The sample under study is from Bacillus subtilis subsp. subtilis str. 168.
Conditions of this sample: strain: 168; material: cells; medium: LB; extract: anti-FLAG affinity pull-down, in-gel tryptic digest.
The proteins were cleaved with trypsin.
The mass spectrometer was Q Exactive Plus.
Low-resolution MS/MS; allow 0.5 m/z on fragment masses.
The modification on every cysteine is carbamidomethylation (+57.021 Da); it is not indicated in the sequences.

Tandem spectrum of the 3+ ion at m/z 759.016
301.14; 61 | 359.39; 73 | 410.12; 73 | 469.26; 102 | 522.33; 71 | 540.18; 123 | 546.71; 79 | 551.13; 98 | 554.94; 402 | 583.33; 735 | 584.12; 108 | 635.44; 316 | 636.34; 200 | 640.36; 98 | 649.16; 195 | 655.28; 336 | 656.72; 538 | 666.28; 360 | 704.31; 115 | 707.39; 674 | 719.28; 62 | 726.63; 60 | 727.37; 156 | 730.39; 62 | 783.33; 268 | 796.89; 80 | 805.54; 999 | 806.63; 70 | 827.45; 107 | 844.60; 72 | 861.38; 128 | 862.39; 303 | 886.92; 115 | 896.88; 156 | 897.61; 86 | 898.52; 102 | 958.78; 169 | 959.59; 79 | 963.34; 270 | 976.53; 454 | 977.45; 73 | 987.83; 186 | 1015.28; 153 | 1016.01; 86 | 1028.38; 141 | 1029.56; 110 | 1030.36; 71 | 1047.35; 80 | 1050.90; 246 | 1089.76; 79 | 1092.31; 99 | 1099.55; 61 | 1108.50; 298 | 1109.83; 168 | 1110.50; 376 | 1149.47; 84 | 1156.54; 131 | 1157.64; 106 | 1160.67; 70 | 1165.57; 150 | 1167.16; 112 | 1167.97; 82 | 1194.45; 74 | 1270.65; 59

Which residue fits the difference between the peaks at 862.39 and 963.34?
The gap comes to 100.95. The residue that fits is threonine (T), residue mass 101.05.

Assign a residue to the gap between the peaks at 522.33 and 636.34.
Subtraction gives 114.01, which matches the residue mass of asparagine (N) (114.04).

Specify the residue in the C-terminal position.
Arginine (R).

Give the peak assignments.
301.14 (b3+), 359.39 (y3+), 522.33 (y4+), 546.71 (b10-H2O++), 554.94 (y9++), 583.33 (y10++), 636.34 (y5+), 649.16 (b6-NH3+), 656.72 (y11++), 666.28 (b6+), 707.39 (y12++), 783.33 (y6+), 805.54 (y14++), 862.39 (b8+), 886.92 (y15++), 958.78 (b17++), 963.34 (b9+), 987.83 (y17++), 1050.90 (b19++), 1108.50 (y9+), 1110.50 (b10+), 1149.47 (b11-H2O+), 1165.57 (y10+)

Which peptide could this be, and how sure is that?
NGESDYPVTFGPDIM(ox)NYLAR
Probability: 0.99

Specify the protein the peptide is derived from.
Type II restriction enzyme BsuMI component YdiS (ydiS, O34885), residues 164 to 183.

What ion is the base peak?
The ion y14++ accounts for m/z 805.54: the last 14 residues (PVTFGPDIMNYLAR), charge 2+.

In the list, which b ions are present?
b3, b6, b8, b9, b10, b17 and b19.